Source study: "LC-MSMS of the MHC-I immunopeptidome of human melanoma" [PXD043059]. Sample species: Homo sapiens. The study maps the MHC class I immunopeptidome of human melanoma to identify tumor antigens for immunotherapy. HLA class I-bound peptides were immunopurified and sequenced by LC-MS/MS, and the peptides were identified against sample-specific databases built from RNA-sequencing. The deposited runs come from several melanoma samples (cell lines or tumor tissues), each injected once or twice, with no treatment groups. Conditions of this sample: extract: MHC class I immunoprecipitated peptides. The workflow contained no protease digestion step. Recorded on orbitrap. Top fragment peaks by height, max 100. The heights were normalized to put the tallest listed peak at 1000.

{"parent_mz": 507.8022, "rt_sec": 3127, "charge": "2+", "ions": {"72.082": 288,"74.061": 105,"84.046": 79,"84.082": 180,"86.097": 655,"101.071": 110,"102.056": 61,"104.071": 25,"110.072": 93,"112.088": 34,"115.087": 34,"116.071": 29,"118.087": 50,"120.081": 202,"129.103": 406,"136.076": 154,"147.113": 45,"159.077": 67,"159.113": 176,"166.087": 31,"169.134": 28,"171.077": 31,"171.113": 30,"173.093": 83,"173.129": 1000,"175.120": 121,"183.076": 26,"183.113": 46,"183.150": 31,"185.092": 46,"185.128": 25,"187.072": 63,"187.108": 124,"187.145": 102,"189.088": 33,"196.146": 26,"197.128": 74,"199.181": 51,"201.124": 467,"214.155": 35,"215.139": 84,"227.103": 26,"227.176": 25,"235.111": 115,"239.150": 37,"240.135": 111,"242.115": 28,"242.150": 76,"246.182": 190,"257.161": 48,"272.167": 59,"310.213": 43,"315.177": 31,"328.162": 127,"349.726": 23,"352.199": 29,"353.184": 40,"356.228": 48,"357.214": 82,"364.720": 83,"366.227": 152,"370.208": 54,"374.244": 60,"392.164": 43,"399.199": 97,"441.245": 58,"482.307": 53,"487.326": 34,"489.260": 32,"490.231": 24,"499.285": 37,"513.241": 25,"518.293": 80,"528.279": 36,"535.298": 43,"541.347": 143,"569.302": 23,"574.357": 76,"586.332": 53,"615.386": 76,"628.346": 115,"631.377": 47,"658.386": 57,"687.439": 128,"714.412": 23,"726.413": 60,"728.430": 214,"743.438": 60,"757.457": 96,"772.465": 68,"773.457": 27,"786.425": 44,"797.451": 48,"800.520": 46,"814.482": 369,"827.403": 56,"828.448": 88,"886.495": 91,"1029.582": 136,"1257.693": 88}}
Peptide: KNTPLSQVK
Estimated confidence: 0.80
Lower-ranked matches: something else, 0.20
Neutral mass: 1013.590 Da
Peak annotations: 86.10 [L/I immonium], 129.10 [y1-H2O], 72.08 [V immonium], 246.18 [y2], 84.08 [K-NH3 immonium], 101.07 [Q immonium], 74.06 [T immonium], 886.50 [y8], 357.21 [y3-NH3], 84.05 [Q-NH3 immonium], 574.36 [y5], 772.47 [y7], 374.24 [y3], 441.25 [b4], 356.23 [y3-H2O], 147.11 [y1], 499.29 [p-NH3 2+]